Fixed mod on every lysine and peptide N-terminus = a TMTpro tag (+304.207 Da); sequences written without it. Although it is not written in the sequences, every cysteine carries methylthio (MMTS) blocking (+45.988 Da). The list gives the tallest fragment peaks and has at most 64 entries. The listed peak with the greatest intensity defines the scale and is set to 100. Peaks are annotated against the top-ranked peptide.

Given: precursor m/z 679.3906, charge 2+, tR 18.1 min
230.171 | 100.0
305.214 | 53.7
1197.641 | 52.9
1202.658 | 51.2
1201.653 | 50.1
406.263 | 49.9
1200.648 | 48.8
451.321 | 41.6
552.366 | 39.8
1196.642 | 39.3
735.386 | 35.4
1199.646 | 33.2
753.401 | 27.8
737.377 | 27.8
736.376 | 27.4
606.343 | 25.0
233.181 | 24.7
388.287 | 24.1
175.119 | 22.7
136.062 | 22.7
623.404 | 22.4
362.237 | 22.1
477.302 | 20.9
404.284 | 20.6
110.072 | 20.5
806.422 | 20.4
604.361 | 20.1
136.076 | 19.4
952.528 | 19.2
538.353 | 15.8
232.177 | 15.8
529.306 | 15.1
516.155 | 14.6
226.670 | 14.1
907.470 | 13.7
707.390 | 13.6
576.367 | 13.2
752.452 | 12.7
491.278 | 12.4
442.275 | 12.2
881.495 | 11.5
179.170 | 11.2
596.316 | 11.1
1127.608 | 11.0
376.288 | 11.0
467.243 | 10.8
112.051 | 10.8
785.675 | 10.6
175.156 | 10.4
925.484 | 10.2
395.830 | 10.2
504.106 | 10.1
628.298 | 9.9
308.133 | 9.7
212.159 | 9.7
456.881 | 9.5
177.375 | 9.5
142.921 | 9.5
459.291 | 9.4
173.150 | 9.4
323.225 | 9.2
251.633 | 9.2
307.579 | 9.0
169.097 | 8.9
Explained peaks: 451.321 [y1], 552.366 [y2], 623.404 [y3], 752.452 [y4], 881.495 [y5], 952.528 [y6], 406.263 [b1], 477.302 [b2], 606.343 [b3], 735.386 [b4], 806.422 [b5], 907.470 [b6], 459.291 [b2-H2O], 707.390 [a4], 305.214 [intact tag]
Putative IDs:
#1 TAEEATK	very high
Modifications: only the fixed ones
Precursor error: -5.8 ppm
Species: Homo sapiens
Peptide ends: one end was not made by the enzyme

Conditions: Origin (species): Homo sapiens. Experimental condition: strain: LNCaP; material: nuclear lysate. The sample was digested using trypsin. Acquired on Orbitrap Exploris 480 with HCD.